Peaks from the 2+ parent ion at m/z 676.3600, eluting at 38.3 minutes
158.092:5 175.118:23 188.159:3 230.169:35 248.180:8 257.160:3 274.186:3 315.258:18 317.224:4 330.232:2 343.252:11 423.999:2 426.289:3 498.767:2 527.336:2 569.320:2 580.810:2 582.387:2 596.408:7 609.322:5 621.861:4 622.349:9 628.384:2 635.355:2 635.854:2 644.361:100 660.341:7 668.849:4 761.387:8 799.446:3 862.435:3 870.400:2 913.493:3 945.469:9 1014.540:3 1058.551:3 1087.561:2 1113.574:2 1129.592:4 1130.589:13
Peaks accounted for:
mz,ion
175.12,y1
274.19,y2
660.34,y6
761.39,y7
862.44,y8
343.25,b1
158.09,y1-17
257.16,y2-17
945.47,y9-64
426.29,b2-64
527.34,b3-64
628.38,b4-64
799.45,b6-64
913.49,b7-64
1014.54,b8-64
315.26,a1
644.36,precursor-64^2+
230.17,tag ion
Sequence: [TMT6plex]-LM[Oxidation]TTGNNTVR, firm
Modifications: a TMT 6/10/11-plex tag on the N-terminus and oxidation on M2 | Monoisotopic mass: 1350.7128 Da | Matched intensity: 73% | Backbone bonds with an ion: 6 of 9 | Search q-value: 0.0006 | Precursor neutral mass: 1350.705 Da

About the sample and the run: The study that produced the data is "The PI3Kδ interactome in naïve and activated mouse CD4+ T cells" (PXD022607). Material from Mus musculus was analysed. Streptavidin pull-down of p110δ-AviTag or control from lysates; in-gel trypsin digestion; TMT10plex labelling; high-pH reversed-phase fractionation; nLC-MS/MS on Q Exactive Plus with HCD. Recorded for this sample: material: CD4+ T cell blasts; extract: streptavidin affinity purification; mixed: p110δ-AviTag vs control pull-down, unstimulated vs TCR-stimulated. The protease here was trypsin. Acquisition: HCD on Q Exactive Plus.